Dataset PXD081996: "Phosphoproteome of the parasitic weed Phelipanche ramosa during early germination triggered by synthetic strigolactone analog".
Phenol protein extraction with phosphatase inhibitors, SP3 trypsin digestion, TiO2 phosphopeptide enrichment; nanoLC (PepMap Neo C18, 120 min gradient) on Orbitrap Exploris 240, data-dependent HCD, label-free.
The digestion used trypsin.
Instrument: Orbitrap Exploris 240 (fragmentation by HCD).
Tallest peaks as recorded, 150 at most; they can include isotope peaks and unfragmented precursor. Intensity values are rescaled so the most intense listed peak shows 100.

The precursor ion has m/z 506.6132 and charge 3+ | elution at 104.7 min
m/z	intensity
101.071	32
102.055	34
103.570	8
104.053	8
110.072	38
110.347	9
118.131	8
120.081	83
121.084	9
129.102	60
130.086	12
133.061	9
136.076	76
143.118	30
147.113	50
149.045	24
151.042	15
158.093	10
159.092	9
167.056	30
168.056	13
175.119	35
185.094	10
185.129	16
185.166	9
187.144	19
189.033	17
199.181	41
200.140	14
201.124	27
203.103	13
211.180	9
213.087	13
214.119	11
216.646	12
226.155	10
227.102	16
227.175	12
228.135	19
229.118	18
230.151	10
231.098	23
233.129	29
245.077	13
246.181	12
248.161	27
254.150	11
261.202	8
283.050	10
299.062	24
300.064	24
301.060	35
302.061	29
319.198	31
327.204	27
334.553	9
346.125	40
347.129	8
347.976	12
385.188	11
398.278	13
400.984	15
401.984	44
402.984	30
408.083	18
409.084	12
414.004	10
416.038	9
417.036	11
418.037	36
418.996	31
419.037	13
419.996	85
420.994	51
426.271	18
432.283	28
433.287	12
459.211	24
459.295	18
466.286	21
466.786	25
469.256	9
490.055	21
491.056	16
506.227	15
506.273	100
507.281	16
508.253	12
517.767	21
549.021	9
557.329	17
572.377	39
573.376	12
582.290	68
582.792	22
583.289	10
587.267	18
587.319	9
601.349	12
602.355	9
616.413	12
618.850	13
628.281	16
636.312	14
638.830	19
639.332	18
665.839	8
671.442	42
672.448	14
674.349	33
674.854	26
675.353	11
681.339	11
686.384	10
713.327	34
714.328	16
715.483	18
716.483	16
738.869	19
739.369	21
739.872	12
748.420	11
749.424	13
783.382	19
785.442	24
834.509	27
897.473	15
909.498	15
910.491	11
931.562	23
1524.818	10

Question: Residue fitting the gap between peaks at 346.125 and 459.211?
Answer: Spacing 113.086 -> leucine or isoleucine (L/I), residue mass 113.084.

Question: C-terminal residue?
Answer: Lysine (K).

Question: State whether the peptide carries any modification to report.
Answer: No, there is none to report.

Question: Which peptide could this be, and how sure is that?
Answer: TEDLQPYVLNVVK
How sure: very strong

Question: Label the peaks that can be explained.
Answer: 101.071: Imm-Q, 102.055: Imm-E, 129.102: y1-H2O, 130.086: y1-NH3, 136.076: Imm-Y, 147.113: y1, 203.103: a2, 213.087: b2-H2O, 230.151: y4^2, 231.098: b2, 246.181: y2, 327.204: int(VLN), 346.125: b3, 347.129: b3 M+1, 426.271: int(VLNV), 459.211: b4, 459.295: y4, 466.286: y8^2, 572.377: y5, 573.376: y5 M+1, 587.267: b5, 587.319: int(PYVLN), 671.442: y6, 672.448: y6 M+1, 686.384: int(PYVLNV), 834.509: y7, 931.562: y8

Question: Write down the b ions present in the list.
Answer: b2, b3, b4 and b5.

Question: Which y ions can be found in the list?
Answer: y1, y2, y4, y5, y6, y7 and y8.

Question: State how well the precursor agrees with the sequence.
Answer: The calculated value is m/z 506.6118, and the resulting error is +2.7 ppm.

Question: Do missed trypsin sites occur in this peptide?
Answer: Missed cleavages: none.